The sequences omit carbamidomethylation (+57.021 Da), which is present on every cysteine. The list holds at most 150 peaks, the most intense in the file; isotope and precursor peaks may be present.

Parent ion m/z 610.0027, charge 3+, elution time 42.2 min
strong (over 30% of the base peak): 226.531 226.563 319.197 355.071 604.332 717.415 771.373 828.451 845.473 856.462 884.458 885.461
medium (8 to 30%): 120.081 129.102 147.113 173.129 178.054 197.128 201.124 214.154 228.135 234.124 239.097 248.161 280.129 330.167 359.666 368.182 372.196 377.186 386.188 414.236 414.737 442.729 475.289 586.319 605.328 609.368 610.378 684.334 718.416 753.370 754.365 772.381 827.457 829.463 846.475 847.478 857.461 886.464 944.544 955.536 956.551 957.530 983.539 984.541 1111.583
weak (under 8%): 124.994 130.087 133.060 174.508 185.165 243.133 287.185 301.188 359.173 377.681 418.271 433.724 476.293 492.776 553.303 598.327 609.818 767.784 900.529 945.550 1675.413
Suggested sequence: NTRPNTSLVQIEGVATK
Match confidence: 0.99
Could also be: -
Modifications: none; Formula: C77H134N24O27; Precursor mass error: +0.7 ppm; Matched intensity: 68%; Precursor neutral mass: 1826.986 Da
Peaks accounted for: y1-H2O 129.102 | y1-NH3 130.087 | y1 147.113 | y4-NH3++ 201.124 | VQ internal 228.135 | IE internal 243.133 | y2 248.161 | y3-H2O 301.188 | y3 319.197 | b3 372.196 | b7-H2O++ 377.186 | b7-NH3++ 377.681 | b7++ 386.188 | y8-H2O++ 414.236 | y8-H2O++ 13C 414.737 | y4 418.271 | b8-H2O++ 433.724 | b8++ 442.729 | y5 475.289 | y5 13C 476.293 | y6-H2O 586.319 | y6 604.332 | b6 684.334 | y7 717.415 | y7 13C 718.416 | b7-H2O 753.370 | b7 771.373 | b7 13C 772.381 | y8-H2O 827.457 | y8-NH3 828.451 | y8 845.473 | y8 13C 846.475 | y8 13C2 847.478 | a8 856.462 | a8 13C 857.461 | b8 884.458 | b8 13C 885.461 | b8 13C2 886.464 | y9 944.544 | y9 13C 945.550 | a9 955.536 | b9 983.539 | b9 13C 984.541 | b10 1111.583

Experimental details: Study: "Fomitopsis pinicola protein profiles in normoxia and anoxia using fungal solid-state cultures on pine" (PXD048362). The sample derives from Fomitopsis pinicola. The peptides come from proteins digested with trypsin. The instrument in this experiment was Orbitrap Exploris 480.